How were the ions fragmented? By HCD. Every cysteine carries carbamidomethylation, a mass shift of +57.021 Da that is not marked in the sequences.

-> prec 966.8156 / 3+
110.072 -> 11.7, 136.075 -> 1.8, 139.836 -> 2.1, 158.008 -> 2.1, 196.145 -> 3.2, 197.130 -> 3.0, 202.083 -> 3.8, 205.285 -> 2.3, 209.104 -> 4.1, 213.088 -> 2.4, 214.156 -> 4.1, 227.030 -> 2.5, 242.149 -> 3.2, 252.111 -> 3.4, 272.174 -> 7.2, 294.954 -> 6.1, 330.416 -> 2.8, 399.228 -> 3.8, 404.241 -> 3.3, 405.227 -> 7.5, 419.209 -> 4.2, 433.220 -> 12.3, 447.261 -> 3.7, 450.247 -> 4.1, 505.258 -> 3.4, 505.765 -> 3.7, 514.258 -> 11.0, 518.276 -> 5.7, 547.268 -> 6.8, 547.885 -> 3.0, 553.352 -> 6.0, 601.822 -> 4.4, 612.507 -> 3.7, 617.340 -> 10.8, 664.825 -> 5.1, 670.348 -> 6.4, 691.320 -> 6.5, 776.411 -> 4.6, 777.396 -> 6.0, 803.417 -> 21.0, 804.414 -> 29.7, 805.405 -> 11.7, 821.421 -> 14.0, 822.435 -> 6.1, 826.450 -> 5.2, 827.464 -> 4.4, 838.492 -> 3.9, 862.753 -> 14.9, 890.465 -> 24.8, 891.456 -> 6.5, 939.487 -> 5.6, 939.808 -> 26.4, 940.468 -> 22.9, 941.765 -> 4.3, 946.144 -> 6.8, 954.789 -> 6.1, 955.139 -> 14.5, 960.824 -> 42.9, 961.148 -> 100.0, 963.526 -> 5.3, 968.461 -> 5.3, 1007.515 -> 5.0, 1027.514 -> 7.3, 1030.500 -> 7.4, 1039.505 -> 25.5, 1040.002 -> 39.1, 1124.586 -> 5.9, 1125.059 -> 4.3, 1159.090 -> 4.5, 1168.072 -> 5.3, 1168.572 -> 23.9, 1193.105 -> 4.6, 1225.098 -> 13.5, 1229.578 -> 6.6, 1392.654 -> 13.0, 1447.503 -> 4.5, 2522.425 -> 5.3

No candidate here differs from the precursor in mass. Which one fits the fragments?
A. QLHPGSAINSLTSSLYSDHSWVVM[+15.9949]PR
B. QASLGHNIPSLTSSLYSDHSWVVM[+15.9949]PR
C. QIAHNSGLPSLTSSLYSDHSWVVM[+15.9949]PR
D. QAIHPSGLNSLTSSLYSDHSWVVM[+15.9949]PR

Candidate C, QIAHNSGLPSLTSSLYSDHSWVVM[+15.9949]PR.

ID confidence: 99%
Identified fragments: 272.17: y2, 419.21: y3, 518.28: y4, 617.34: y5, 803.42: y6, 890.47: y7, 1027.51: y8, 514.26: y8^2, 1229.58: y10, 1392.65: y11, 1039.51: y18^2, 1168.07: y21^2, 1225.10: y22^2, 862.75: y23^3, 242.15: b2, 450.25: b4, 821.42: b8, 505.26: y8-H2O^2, 1030.50: y18-H2O^2, 1159.09: y21-H2O^2, 433.22: b4-NH3, 547.27: b5-NH3, 691.32: b7-NH3, 804.41: b8-NH3, 601.82: b12-NH3^2, 1040.00: b20-NH3^2, 214.16: a2, 960.82: parent-H2O^3, 961.15: parent-NH3^3, 202.08: internal NS, 209.10: internal AH, 252.11: internal HN, 110.07: H immonium, 136.08: Y immonium